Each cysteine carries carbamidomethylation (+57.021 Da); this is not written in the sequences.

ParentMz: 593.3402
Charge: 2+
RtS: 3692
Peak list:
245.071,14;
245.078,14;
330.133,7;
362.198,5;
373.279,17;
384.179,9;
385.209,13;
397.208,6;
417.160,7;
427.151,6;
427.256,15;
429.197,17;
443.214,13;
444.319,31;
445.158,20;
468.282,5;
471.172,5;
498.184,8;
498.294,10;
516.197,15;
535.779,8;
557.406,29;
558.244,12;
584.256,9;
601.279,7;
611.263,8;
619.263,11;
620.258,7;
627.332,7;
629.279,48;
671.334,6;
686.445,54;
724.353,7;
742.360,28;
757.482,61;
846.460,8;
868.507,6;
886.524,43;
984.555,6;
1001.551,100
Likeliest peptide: ALDEAEIALLK
Posterior probability: 99%
Mods: none
Calculated mass: 1184.6653 Da
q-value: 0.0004
Neutral mass: 1184.666 Da
Fragment assignments: 245.078 int. DE; 373.279 y3; 385.209 int. AEIA; 427.256 int. EIAL; 429.197 b4; 443.214 int. EAEI; 444.319 y4; 445.158 int. DEAE; 557.406 y5; 601.279 a6; 611.263 b6-H2O; 629.279 b6; 686.445 y6; 724.353 b7-H2O; 742.360 b7; 757.482 y7; 868.507 y8-H2O; 886.524 y8; 1001.551 y9

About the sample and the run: organism=Adineta vaga. Sample conditions: material: whole animal soluble protein extract. Protease used: trypsin. These spectra were measured on timsTOF Pro.